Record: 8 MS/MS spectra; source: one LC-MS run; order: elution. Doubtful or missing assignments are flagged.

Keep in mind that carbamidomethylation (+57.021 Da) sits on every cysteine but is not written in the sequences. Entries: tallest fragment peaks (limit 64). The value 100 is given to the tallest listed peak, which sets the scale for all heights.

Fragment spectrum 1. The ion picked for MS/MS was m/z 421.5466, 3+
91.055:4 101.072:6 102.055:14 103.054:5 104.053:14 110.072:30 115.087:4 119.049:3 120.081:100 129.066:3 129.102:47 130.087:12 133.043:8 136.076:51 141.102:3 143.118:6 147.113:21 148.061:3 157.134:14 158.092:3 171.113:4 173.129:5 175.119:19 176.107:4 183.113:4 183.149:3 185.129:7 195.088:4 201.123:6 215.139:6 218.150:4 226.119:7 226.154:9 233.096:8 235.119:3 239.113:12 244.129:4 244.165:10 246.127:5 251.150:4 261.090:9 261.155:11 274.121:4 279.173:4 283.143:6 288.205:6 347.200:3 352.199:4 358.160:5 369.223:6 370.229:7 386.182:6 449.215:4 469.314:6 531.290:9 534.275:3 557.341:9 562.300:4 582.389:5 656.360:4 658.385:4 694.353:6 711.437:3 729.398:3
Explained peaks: 120.081 [F immonium] | 129.102 [y1-H2O] | 110.072 [H immonium] | 147.113 [y1] | 102.055 [E immonium] | 130.087 [y1-NH3] | 261.155 [y2] | 133.043 [C(cam) immonium] | 386.182 [b3] | 352.199 [int. THL] | 244.129 [y2-NH3] | 534.275 [y4]
ID: FTHLTECLNK - 0.60; else other - 0.40
Neutral mass: 1261.618 Da

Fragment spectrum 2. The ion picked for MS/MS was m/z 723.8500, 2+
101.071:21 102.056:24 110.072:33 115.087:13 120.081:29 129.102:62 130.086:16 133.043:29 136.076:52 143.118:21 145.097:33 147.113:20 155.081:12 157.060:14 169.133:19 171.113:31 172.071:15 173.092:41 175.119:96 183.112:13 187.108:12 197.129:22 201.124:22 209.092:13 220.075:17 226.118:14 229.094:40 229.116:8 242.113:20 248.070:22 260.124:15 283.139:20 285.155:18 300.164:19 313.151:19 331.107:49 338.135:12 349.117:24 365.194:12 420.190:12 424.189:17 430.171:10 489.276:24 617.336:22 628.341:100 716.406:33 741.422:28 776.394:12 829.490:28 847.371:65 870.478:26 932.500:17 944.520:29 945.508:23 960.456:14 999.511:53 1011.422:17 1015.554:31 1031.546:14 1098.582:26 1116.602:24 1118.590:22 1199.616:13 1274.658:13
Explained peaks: none
ID: no peptide assigned
Neutral mass: 1445.685 Da

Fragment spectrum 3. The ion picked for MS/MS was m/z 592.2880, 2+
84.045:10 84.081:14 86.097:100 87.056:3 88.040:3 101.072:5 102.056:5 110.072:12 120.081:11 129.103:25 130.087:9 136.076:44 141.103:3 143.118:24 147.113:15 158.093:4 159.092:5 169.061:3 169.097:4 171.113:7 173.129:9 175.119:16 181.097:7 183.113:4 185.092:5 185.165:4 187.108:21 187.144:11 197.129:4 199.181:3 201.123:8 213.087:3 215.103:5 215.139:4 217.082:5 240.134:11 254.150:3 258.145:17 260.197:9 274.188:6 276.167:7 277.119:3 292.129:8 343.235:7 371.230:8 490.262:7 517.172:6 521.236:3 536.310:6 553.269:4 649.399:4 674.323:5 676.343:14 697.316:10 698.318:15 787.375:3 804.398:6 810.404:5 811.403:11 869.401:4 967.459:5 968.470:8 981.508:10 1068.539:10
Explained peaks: 136.076 [Y immonium] | 187.108 [a2] | 175.119 [y1] | 676.343 [y5] | 84.045 [E-H2O immonium] | 968.470 [y7 M+1] | 490.262 [y4] | 804.398 [y6] | 274.188 [y2] | 101.072 [Q immonium] | 102.056 [E immonium] | 967.459 [y7] | 215.103 [b2] | 159.092 [W immonium] | 158.093 [y1-NH3] | 787.375 [y6-NH3] | 88.040 [a1]
ID: DVYQWSEVR via the M+2 peak - 0.95
Calculated mass: 1180.5513 Da; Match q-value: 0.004; Protein: GST C-terminal domain-containing protein (PANT1444_LOCUS7487, A0A7S0HKJ6); Neutral mass: 1182.561 Da (M+2 peak); Order taken from the database: D1-V2, S6-E7

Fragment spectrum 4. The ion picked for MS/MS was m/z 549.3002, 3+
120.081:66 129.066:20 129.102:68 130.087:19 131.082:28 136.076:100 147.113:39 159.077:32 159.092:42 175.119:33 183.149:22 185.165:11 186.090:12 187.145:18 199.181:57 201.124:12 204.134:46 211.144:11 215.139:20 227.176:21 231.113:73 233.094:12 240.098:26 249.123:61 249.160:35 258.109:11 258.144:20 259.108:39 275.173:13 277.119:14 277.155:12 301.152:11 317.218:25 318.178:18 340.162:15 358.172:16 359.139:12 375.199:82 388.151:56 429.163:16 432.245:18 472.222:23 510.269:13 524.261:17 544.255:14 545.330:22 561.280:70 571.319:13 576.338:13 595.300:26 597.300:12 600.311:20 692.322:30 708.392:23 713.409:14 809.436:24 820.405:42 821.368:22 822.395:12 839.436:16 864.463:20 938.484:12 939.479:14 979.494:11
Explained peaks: 129.102 [y1-H2O] | 199.181 [a2] | 147.113 [y1] | 227.176 [b2] | 258.144 [y2-H2O] | 864.463 [y8] | 130.087 [y1-NH3] | 510.269 [y4] | 597.300 [y5] | 979.494 [y9]
ID: LIEPLTDGPISPHEK - 0.90; else KLPTCLIDETTVQK - 0.05
Calculated mass: 1644.8723 Da; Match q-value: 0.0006; Protein: DNA-directed RNA polymerase (rpoC2, G9FID0); Neutral mass: 1644.879 Da; Order taken from the database: E3-T6, G8-I10, P12-E14

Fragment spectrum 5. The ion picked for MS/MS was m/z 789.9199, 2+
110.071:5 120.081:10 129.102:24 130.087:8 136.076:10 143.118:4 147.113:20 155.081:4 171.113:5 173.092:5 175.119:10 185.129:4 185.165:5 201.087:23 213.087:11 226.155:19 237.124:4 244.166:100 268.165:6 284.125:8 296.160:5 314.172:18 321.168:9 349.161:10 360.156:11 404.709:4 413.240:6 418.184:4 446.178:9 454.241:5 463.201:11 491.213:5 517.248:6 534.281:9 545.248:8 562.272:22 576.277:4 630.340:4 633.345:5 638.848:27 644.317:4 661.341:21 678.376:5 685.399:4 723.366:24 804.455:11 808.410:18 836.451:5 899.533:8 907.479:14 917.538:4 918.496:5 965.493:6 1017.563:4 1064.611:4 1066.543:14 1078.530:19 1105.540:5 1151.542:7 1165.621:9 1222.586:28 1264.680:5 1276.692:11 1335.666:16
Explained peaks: 129.102 [y1-H2O] | 723.366 [y6] | 201.087 [b2] | 147.113 [y1] | 314.172 [b3] | 1066.543 [y9] | 136.076 [Y immonium] | 1165.621 [y10] | 130.087 [y1-NH3] | 413.240 [b4] | 965.493 [y8] | 1264.680 [y11] | 836.451 [y7] | 173.092 [a2] | 296.160 [b3-H2O]
ID: EAIVVTELPYSTQK via the M+1 peak - 0.90
Calculated mass: 1576.8348 Da; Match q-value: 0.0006; Protein: DNA topoisomerase (ATP-hydrolyzing) (PANT1444_LOCUS21290, A0A7S0I5P0); Neutral mass: 1577.825 Da (M+1 peak); Order taken from the database: E1-A2, P9-Q13

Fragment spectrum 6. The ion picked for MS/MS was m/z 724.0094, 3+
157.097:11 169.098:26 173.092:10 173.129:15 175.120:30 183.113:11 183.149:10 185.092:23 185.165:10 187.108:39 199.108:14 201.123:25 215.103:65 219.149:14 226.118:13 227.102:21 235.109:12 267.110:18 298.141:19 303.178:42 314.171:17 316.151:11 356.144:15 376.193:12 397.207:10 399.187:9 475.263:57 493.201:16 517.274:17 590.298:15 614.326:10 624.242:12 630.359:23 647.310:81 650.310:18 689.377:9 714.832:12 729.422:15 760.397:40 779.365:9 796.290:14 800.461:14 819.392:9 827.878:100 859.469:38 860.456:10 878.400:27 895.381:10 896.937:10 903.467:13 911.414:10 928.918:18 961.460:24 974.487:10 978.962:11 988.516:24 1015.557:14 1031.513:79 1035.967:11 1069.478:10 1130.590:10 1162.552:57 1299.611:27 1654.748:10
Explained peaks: 303.178 [y2] | 175.120 [y1] | 630.359 [y5] | 517.274 [y4] | 729.422 [y6] | 1015.557 [y10] | 800.461 [y7] | 1130.590 [y11]
ID: GSM(ox)TTVFSPDDGSAAVIVDQR via the M+1 peak - 0.80; else GSMTTVFSP(ox)DDGSAAVIVDQR via the M+1 peak - 0.10
Protein: EF-hand domain-containing protein (PANT1444_LOCUS1744, A0A7S0HCV4); Neutral mass: 2169.006 Da (M+1 peak)

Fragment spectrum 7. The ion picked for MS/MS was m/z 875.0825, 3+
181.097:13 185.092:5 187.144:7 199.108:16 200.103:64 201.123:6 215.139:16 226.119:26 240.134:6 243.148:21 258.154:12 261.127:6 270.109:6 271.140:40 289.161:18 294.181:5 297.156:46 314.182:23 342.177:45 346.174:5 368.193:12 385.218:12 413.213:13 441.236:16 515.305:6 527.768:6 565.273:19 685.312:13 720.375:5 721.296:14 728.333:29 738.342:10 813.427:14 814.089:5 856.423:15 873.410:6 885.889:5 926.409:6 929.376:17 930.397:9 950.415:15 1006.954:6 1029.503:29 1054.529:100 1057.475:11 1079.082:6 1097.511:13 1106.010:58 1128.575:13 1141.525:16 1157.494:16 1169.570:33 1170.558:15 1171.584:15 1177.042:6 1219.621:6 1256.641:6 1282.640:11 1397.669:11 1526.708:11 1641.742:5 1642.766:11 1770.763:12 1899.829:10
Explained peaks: none
ID: no peptide assigned
Neutral mass: 2622.226 Da

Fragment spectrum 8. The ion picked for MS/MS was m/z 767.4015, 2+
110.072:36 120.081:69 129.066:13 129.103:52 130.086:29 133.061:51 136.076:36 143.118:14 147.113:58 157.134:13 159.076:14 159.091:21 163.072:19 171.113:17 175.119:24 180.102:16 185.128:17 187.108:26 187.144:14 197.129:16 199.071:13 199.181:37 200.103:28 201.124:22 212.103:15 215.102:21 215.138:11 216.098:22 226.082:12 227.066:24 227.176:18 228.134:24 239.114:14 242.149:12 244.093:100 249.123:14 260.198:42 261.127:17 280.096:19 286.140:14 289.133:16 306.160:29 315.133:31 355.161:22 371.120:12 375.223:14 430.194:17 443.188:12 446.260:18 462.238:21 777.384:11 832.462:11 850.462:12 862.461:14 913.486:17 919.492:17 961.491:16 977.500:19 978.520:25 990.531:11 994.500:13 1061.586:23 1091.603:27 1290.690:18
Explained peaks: 120.081 [F immonium] | 187.108 [a2] | 175.119 [y1] | 1061.586 [y11] | 355.161 [b4-H2O] | 215.102 [b2] | 919.492 [y9] | 286.140 [b3] | 832.462 [y8] | 990.531 [y10]
ID: DVASVAASAASAPFLR via the M+1 peak - 0.65; else other - 0.35
Neutral mass: 1532.788 Da (M+1 peak)

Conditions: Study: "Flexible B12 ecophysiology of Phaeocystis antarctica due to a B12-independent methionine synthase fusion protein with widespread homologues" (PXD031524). The material is from Phaeocystis antarctica. The study examines how the Antarctic haptophyte Phaeocystis antarctica responds to a matrix of iron and vitamin B12 conditions, testing whether it requires B12. Cultures were analysed by label-free shotgun proteomics with proteogenomics, which detected a B12-independent methionine synthase fusion protein (MetE-fusion). Digest: trypsin. Instrument for these spectra: Q Exactive.